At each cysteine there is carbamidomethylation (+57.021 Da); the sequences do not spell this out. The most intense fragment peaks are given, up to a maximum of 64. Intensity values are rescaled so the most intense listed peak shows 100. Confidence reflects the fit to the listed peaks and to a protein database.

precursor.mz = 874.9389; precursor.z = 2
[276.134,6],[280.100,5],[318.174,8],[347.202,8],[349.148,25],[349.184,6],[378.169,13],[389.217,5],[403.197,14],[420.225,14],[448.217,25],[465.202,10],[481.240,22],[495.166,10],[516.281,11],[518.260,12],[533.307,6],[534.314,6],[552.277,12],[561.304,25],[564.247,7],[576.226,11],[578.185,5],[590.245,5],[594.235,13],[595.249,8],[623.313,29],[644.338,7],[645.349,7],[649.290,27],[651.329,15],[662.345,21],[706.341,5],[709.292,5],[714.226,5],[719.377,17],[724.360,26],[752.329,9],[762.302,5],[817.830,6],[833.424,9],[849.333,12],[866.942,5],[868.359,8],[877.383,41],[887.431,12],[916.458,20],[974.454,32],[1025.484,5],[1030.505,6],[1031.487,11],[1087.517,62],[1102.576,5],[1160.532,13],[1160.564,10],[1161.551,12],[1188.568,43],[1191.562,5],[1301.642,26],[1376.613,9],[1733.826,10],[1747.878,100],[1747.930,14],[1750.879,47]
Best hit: AGYGVITGGGPGIMEAGNK
Probability: 99%
Molecular formula: C75H121N21O25S
Monoisotopic mass: 1747.8563 Da
Precursor mass error: +4.0 ppm
Matched intensity: 38%
Bond coverage: 10 of 18
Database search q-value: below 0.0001
Precursor neutral mass: 1747.863 Da
Interpreted peaks: y3 (318.17), b4 (349.15), y4 (389.22), a5 (420.23), b5 (448.22), y5 (518.26), a6 (533.31), b6 (561.30), b7-18 (644.34), y6 (649.29), y14^2+ (651.33), b7 (662.35), b8 (719.38), b10 (833.42), y9 (916.46), y11 (1030.51), y12 (1087.52), y13 (1188.57), y14 (1301.64)

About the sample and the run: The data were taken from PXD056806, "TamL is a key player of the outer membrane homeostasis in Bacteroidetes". The sample analysed here came from Flavobacterium johnsoniae. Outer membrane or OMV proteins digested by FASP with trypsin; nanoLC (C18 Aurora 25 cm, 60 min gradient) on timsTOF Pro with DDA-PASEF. The sample: medium: CYE medium. Protease for the digest: trypsin. The instrument used was timsTOF Pro.